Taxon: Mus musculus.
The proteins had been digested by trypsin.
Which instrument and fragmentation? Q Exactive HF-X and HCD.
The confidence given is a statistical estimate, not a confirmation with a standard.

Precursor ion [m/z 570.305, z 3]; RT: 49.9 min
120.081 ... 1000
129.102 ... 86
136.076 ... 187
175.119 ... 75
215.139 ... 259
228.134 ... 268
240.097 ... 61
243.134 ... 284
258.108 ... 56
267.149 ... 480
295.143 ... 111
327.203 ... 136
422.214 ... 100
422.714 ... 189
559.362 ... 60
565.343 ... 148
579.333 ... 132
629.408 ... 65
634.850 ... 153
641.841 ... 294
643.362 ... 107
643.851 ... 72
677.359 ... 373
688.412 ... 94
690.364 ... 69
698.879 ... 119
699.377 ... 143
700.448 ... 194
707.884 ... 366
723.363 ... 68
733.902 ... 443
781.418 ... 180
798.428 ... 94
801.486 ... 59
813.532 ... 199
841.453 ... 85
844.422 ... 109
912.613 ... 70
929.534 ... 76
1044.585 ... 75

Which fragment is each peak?
  559.362 y4
  688.412 y5 +E
  801.486 y6 +I
  1044.585 y8 +DQ
  579.333 y9²⁺ +L
  643.362 y10²⁺ +Q
  707.884 y11²⁺ +E
  781.418 y12²⁺ +F
  295.143 b2 +FF
  129.102 y1-H2O
  634.850 y10-NH3²⁺
  698.879 y11-H2O²⁺
  699.377 y11-NH3²⁺
  267.149 a2
  215.139 IE-CO internal
  240.097 EQ-H2O internal
  243.134 IE internal
  258.108 EQ internal
  120.081 Imm-F

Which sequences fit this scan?
FFEQLDQIEKQRK, probability 0.99
Likely co-fragmented peptide: LNVLANVIRK (2+, m/z 570.37): b2 228.134, b3 327.203, y5 629.408, y6 700.448, y7 813.532